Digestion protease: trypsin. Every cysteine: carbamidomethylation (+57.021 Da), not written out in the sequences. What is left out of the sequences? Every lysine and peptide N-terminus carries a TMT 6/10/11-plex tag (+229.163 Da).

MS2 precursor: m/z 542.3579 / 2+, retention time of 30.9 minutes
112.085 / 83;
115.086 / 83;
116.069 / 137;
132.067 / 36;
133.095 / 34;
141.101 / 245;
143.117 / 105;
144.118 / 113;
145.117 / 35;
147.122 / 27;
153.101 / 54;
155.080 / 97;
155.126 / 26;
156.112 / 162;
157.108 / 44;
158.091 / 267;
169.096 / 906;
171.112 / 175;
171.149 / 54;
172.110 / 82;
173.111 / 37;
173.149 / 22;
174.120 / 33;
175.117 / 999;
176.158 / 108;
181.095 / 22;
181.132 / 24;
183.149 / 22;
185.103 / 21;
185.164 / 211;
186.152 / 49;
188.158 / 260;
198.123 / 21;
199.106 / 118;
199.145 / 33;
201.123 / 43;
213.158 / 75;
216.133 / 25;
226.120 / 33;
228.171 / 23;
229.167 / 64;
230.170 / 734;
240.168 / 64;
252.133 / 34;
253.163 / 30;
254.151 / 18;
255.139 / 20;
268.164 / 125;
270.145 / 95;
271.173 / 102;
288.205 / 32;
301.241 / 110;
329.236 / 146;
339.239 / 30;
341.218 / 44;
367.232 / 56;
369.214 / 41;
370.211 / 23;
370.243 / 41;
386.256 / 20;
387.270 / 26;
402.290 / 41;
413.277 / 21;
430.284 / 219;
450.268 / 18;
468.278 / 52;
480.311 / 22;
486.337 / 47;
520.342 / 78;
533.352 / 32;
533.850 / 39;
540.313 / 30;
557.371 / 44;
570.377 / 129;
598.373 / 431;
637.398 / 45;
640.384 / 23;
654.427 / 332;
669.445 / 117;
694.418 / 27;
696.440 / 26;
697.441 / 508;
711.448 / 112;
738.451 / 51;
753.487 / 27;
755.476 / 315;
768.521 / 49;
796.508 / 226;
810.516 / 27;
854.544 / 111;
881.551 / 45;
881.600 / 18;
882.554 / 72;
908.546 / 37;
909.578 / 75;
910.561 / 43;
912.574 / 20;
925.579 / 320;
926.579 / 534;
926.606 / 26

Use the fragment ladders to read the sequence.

The neutral mass calculated from the precursor m/z 542.3579 and charge 2+ is 1082.701 Da.

Beginning at water plus a proton (19.018), read the y ions from the C-terminus:
y1 175.117: +156.099 = R
y2 288.205: +113.088 = L/I
y3 387.270: +99.065 = V
y4 486.337: +99.067 = V
y5 557.371: +71.034 = A
y6 654.427: +97.056 = P
y7 755.476: +101.049 = T
Going from the last y ion to the whole peptide (MH+): 328.23 = V with the terminal +229.16

b series, read from the N-terminus, starting from a proton (1.007):
b1 329.236: +328.229 = V with the terminal +229.16
b2 430.284: +101.048 = T
b4 598.373: +168.089 = a gap consistent with A + P
b5 697.441: +99.068 = V
b6 796.508: +99.067 = V
Whole peptide (MH+, less water) minus the last b ion: 269.19 = a gap consistent with L/I + R

Spectrum assigned to VTPAVVIR (calc. 1082.701 Da). These steps cannot tell L from I.

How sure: very strong
Fragment ions:
175.117	y1
288.205	y2
387.270	y3
486.337	y4
557.371	y5
654.427	y6
755.476	y7
329.236	b1
430.284	b2
598.373	b4
697.441	b5
796.508	b6
157.108	y1-H2O
158.091	y1-NH3
271.173	y2-NH3
370.243	y3-NH3
637.398	y6-NH3
738.451	y7-NH3
301.241	a1
402.290	a2
570.377	a4
669.445	a5
533.352	parent-H2O++
252.133	TPA-H2O internal
268.164	PAV internal
270.145	TPA internal
367.232	PAVV internal
369.214	TPAV internal
112.085	imm(R-NH3)
230.170	tag ion
533.850	parent-H2O++ M+1